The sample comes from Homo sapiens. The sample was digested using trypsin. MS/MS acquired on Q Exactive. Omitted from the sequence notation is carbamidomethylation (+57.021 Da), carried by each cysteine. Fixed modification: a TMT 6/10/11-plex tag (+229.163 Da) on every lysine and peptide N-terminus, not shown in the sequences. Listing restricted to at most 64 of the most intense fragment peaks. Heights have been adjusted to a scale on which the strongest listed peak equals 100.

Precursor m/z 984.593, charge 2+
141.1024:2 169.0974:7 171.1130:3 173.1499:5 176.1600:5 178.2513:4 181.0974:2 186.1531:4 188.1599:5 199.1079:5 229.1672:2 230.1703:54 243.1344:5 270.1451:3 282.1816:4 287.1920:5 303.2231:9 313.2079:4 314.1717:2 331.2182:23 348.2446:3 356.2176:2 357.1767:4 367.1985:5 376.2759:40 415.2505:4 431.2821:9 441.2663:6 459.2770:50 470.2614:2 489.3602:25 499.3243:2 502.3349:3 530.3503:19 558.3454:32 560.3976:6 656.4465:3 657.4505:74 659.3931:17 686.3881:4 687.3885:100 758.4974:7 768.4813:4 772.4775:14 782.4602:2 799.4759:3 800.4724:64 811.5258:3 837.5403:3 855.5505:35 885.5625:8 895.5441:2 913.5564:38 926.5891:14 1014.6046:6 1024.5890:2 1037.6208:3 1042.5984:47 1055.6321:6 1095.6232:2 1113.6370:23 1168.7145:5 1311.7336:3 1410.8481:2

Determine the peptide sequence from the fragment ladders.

A precursor at m/z 984.593 with charge 2+ means a neutral mass of 1967.171 Da.

The y series is read from the C-terminus and starts from water plus a proton (19.018):
y1 376.2759: +357.2581 = K(+229.16)
y2 489.3602: +113.0843 = L/I
y3 560.3976: +71.0374 = A
y4 657.4505: +97.0529 = P
y5 758.4974: +101.0469 = T
y6 855.5505: +97.0531 = P
y7 926.5891: +71.0386 = A
y8 1055.6321: +129.0430 = E
y9 1168.7145: +113.0824 = L/I
y11 1410.8481: +242.1336 = maybe E + L/I; order not shown
From the end of the y ladder to the whole peptide (MH+): 557.33 = residues not identified by this step

b-ion series, N-terminus onward, starting at 1.007 (a proton):
b1 331.2182: +330.2109 = T with the terminal +229.16
b2 459.2770: +128.0588 = Q
b3 558.3454: +99.0684 = V
b4 687.3885: +129.0431 = E
b5 800.4724: +113.0839 = L/I
b6 913.5564: +113.0840 = L/I
b7 1042.5984: +129.0420 = E
b8 1113.6370: +71.0386 = A
b10 1311.7336: +198.0966 = maybe P + T; order not shown

TQVELLEAPTPALK, calculated mass 1967.171 Da, is the peptide that was matched. The ladders do not distinguish L from I.

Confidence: 0.99
Matched peaks:
ion	m/z
AP-CO internal	141.1024
AP internal	169.0974
PT-CO internal	171.1130
PT-H2O internal	181.0974
PT internal	199.1079
whole tag	230.1703
EL internal	243.1344
APT internal	270.1451
PAL internal	282.1816
a1	303.2231
LEA internal	314.1717
b1	331.2182
ELL internal	356.2176
QVE internal	357.1767
APTP internal	367.1985
y1	376.2759
a2	431.2821
b2-H2O	441.2663
b2	459.2770
QVEL internal	470.2614
y2	489.3602
a3	530.3503
b3	558.3454
y3	560.3976
y4	657.4505
a4	659.3931
b4	687.3885
y5	758.4974
a5	772.4775
b5-H2O	782.4602
b5	800.4724
y6-H2O	837.5403
y6	855.5505
a6	885.5625
b6-H2O	895.5441
b6	913.5564
y7	926.5891
a7	1014.6046
b7-H2O	1024.5890
y8-H2O	1037.6208
b7	1042.5984
y8	1055.6321
b8-H2O	1095.6232
b8	1113.6370
y9	1168.7145
b10	1311.7336
y11	1410.8481